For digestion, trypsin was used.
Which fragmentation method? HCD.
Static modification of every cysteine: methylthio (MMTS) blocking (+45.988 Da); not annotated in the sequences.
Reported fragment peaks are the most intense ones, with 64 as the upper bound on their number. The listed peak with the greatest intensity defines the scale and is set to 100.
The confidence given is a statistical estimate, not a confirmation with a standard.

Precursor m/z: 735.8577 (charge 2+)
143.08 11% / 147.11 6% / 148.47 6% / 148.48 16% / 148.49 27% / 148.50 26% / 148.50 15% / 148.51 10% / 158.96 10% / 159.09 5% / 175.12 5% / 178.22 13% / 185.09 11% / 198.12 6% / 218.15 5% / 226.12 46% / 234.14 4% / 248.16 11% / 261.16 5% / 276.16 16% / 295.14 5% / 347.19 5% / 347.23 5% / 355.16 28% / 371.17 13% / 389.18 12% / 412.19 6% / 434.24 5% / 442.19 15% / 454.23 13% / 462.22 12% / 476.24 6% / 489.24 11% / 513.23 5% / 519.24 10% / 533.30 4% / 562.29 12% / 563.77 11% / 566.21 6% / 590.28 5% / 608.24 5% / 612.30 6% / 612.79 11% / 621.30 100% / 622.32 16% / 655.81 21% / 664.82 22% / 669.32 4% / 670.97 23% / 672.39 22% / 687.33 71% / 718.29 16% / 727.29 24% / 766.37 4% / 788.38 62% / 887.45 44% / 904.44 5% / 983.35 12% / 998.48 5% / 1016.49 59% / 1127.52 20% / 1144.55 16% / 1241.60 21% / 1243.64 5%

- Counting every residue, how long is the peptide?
  It has 14 residues.

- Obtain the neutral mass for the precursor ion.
  The expression (m/z − 1.00728) × 2 evaluates to 1469.701 Da.

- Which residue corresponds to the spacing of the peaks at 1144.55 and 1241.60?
  The difference is 97.05, which corresponds to proline (P), residue mass 97.05.

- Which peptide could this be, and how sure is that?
  AASPQEVTPQADEK
Confidence: very high, 99%
Alternatives: none close

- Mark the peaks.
  b2 = 143.08 | y1 = 147.11 | int(SP) = 185.09 | int(PQ-28) = 198.12 | int(PQ) = 226.12 | y2 = 276.16 | int(PQE) = 355.16 | int(PQAD) = 412.19 | int(SPQE) = 442.19 | int(PQEV) = 454.23 | y4 = 462.22 | y10-18^2+ = 563.77 | y5 = 590.28 | y11-18^2+ = 612.30 | y11-17^2+ = 612.79 | y11^2+ = 621.30 | y12-18^2+ = 655.81 | y12^2+ = 664.82 | y6-18 = 669.32 | y6 = 687.33 | b8-18 = 766.37 | y7 = 788.38 | y8 = 887.45 | y9-18 = 998.48 | y9 = 1016.49 | y10-17 = 1127.52 | y10 = 1144.55 | y11 = 1241.60

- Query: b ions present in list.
  b2.